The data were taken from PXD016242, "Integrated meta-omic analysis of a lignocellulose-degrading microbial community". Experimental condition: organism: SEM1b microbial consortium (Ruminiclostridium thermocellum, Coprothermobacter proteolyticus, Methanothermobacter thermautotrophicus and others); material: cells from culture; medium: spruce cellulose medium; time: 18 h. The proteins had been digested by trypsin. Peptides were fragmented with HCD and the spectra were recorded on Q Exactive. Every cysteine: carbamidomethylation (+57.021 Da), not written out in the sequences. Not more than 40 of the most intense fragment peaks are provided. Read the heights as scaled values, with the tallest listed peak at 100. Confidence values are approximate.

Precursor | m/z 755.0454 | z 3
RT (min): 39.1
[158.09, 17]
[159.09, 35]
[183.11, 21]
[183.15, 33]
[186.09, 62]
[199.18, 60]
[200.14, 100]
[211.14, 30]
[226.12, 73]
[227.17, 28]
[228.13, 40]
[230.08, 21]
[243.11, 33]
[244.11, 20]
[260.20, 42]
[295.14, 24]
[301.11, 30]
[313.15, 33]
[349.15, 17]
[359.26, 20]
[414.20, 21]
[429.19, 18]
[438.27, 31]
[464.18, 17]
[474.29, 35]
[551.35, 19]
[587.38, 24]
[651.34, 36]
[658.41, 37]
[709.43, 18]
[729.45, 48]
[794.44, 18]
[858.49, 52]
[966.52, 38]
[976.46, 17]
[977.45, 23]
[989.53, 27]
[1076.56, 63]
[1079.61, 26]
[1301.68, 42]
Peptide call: IINDAYNASPQSMEAAIDVLK
Conf.: almost certain, 99%
Modifications: none; Formula: C98H159N25O34S; Calculated mass: 2262.1202 Da; Error: -2.6 ppm; Intensity explained: 49%; Bonds covered: 11 of 20; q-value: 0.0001; Source protein: UDP-N-acetylmuramoyl-tripeptide--D-alanyl-D-alanine ligase (murF, A3DE30); Position in protein: 330-350; Organism: Acetivibrio thermocellus; Measured neutral mass: 2262.114 Da; Residues whose order the peaks leave open: N3-S9, P10-Q11, L20-K21
Ions assigned:
mz,ion
199.18,a2
227.17,b2
260.20,y2
295.14,int SPQ-H2O
301.11,int NDA
313.15,int SPQ
349.15,int AYN
359.26,y3
414.20,int INDA
464.18,int NDAY
474.29,y4
587.38,y5
651.34,y12 2+
658.41,y6
729.45,y7
858.49,y8
989.53,y9
1076.56,y10
1301.68,y12
Probable second peptide in the scan: NAGWLTAAAALASYK (2+), giving b2 186.09, b3 243.11, b4 429.19, y8 794.44, y10 966.52, y11 1079.61